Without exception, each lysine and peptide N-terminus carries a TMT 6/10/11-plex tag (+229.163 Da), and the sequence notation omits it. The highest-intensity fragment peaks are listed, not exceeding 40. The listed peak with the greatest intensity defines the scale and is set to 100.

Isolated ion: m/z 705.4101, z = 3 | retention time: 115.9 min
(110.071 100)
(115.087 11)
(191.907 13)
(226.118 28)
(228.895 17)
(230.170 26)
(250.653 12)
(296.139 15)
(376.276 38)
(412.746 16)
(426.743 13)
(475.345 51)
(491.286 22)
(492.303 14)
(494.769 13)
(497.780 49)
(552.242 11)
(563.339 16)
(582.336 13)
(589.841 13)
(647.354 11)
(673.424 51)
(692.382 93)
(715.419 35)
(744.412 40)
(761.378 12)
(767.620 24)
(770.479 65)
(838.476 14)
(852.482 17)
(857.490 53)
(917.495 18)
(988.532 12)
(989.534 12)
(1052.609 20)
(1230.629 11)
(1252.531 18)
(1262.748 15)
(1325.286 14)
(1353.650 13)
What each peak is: 838.476 is y7; 1052.609 is y9 +TI; 1262.748 is y11 +PL; 715.419 is b5; 852.482 is b6 +H; 426.743 is b6^2+; 582.336 is b9^2+ +PLT; 110.071 is imm H; 230.170 is intact tag
Sequence: TVVEGHPLTILNLPPER
Probability: 0.50
Not ruled out: something else (0.50)

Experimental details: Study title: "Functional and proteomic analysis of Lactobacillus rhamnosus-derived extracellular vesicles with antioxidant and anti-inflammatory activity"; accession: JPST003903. Biological source: Lacticaseibacillus rhamnosus. The sample: strain: BS-Pro-8 (KCTC 15876BP); material: bacterial vesicles (extracellular vesicles and cell-derived vesicles, pooled); method: TMT 6-plex, nano-LC C18, Orbitrap Exploris 480; tmt channels: extracellular vesicles and cell-derived vesicles. The protease here was trypsin. The fragmentation method was HCD.